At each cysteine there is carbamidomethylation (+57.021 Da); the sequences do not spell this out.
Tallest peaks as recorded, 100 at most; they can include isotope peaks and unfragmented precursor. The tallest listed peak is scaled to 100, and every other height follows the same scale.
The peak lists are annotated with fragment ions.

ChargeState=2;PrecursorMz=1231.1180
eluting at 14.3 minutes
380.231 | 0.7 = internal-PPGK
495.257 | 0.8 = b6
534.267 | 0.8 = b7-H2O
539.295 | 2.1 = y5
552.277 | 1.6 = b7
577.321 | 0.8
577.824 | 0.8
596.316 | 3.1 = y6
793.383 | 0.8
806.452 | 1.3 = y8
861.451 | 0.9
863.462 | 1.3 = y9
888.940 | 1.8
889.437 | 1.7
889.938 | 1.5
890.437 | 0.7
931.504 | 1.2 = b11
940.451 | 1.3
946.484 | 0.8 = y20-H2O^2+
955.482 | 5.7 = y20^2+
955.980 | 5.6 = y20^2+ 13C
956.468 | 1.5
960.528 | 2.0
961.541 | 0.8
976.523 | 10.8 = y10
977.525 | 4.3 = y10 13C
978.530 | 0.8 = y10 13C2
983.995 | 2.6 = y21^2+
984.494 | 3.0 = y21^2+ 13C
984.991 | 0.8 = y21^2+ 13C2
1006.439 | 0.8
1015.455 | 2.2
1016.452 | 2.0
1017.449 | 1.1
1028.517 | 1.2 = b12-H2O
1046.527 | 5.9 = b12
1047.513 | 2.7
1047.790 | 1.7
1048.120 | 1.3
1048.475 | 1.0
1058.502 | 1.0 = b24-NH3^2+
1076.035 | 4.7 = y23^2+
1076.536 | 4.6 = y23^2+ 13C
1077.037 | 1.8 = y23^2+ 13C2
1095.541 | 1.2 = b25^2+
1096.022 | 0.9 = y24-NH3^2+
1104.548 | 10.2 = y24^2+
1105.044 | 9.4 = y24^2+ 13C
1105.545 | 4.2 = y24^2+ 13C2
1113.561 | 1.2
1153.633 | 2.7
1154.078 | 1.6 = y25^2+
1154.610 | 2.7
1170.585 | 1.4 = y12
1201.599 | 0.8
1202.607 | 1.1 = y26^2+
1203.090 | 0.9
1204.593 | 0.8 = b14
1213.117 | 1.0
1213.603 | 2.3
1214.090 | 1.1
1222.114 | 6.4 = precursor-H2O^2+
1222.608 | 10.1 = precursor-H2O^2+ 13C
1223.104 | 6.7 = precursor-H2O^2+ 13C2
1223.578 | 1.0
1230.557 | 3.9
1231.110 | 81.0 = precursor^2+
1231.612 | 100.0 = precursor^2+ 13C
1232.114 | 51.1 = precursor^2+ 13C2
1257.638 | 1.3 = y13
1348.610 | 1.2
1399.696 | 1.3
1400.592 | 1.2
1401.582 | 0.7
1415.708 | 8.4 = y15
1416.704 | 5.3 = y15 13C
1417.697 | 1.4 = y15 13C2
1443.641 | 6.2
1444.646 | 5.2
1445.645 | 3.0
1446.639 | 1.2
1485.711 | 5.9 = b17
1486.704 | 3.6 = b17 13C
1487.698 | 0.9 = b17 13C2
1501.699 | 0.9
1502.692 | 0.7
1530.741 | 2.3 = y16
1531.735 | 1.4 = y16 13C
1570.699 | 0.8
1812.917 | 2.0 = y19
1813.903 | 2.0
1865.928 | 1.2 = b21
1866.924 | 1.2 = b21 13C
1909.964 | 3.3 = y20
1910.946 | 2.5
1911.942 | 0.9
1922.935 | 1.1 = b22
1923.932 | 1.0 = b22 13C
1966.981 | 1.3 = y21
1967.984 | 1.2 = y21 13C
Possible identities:
#1 GPVGPSGPPGKDGTSGHP[Oxidation]GPIGPP[Oxidation]GPR (prob. 0.70)
Precursor neutral mass: 2460.221 Da

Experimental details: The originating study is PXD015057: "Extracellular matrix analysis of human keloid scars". Sampled organism(s): Homo sapiens. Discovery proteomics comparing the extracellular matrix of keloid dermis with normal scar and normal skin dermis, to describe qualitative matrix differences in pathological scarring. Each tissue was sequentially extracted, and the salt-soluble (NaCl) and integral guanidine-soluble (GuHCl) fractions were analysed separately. Conditions of this sample: material: dermis (de-epithelialized skin); extract: 0.5 M sodium chloride (loosely bound ECM fraction). Proteins were subjected to digestion with trypsin. Instrument for these spectra: Q Exactive.